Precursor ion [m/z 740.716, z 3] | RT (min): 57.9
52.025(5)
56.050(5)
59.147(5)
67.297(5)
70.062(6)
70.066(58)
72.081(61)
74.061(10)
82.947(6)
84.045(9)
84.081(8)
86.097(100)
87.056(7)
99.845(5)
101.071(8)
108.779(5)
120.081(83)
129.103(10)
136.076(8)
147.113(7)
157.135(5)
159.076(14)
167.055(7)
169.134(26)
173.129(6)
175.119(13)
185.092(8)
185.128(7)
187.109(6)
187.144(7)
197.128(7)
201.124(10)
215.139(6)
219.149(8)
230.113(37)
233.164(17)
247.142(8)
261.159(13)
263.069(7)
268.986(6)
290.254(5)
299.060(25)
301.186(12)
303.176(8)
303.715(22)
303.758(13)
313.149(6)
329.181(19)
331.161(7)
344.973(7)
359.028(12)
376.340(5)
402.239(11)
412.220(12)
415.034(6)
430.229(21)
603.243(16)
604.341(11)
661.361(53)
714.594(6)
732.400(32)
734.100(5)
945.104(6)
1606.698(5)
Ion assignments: 175.12 (y1 +R) | 303.18 (y2 +Q) | 604.34 (y5 +TTV) | 661.36 (y6 +G) | 732.40 (y7 +A) | 159.08 (b2 +TG) | 230.11 (b3 +A) | 329.18 (b4 +V) | 430.23 (b5 +T) | 412.22 (b5-H2O) | 74.06 (a1) | 301.19 (a4) | 169.13 (internal-PV-CO) | 173.13 (internal-VT-CO) | 185.13 (internal-LA) | 197.13 (internal-PV) | 201.12 (internal-VT) | 219.15 (internal-VF-CO) | 233.16 (internal-FL-CO) | 247.14 (internal-VF) | 261.16 (internal-FL) | 263.07 (internal-M[Oxidation]D) | 331.16 (internal-AGTT) | 603.24 (internal-PTAAM[Oxidation]D) | 70.07 (P immonium) | 72.08 (V immonium) | 84.05 (Q-NH3 immonium) | 86.10 (L/I immonium) | 101.07 (Q immonium) | 120.08 (F immonium)
Candidate sequences:
1. TGAVTPTAAM[Oxidation]DPVFLAGTTVQR 0.90
Molecular formula: C96H158N26O32S | Monoisotopic mass: 2219.1256 Da | Intensity explained: 73% | Protein: DNA ligase (ligA, A0ABM9MZ02) | Residues: 340-361 | Observed mass: 2219.126 Da

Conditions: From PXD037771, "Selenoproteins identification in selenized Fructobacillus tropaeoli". This sample is of Fructobacillus tropaeoli origin. Sample details: strain: CRL 2034; material: cell-free extract; medium: MRSf; time: 24 h growth; extract: size-exclusion chromatography selenium peak fraction, trypsin digest. Digest: trypsin. Instrument and fragmentation method: Q Exactive HF, HCD.